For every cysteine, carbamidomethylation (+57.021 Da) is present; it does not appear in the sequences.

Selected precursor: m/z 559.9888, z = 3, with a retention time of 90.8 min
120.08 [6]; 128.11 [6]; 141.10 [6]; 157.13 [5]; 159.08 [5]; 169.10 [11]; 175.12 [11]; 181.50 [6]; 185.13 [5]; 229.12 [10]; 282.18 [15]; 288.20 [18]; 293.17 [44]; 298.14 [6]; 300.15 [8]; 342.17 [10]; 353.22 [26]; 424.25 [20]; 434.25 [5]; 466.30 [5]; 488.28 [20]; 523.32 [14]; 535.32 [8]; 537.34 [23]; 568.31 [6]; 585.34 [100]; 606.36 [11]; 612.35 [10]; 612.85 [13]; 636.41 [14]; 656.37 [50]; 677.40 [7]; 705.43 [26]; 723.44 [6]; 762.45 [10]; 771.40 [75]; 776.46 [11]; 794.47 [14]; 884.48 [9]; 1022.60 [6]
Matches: {"LPALAAVSAIDAPAELR": "very high, 98%"}
Modifications: none; Molecular formula: C75H128N20O23; Calculated monoisotopic mass: 1676.9461 Da; Share of listed intensity explained: 85%; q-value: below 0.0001; Protein match: Aquarius, putative (TGME49_314410, S8G2P7); Measured neutral mass: 1676.945 Da
Fragment assignments:
internal PA-28 141.10
internal AL-28 157.13
internal SA 159.08
internal PA 169.10
y1 175.12
internal AL 185.13
internal ID 229.12
b3 282.18
y2 288.20
y5^2 293.17
internal PAE 298.14
internal AID 300.15
internal PALA 353.22
internal PALAA 424.25
b5 466.30
y4 488.28
internal PALAAV 523.32
b6 537.34
y5-17 568.31
y5 585.34
b7 636.41
y6 656.37
b8-18 705.43
b8 723.44
y7 771.40
b9-18 776.46
b9 794.47
y8 884.48

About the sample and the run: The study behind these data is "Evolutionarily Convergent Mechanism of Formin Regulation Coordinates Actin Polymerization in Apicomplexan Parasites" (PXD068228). Sample origin: Toxoplasma gondii ME49. The study asks how formin 1 (FRM1) in Toxoplasma gondii is positioned at the parasite apex and regulated during the switch from intracellular replication to motility. Proteins bound to beads, likely co-purifying with FRM1, were identified by mass spectrometry; this revealed a complex with a protein methyltransferase. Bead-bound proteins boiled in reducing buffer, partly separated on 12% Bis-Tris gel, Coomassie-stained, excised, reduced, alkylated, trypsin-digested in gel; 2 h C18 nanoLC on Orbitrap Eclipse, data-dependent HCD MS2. The sample: strain: ME49; extract: in-gel tryptic digest. The protease used was trypsin. For these measurements the instrument was Orbitrap Eclipse.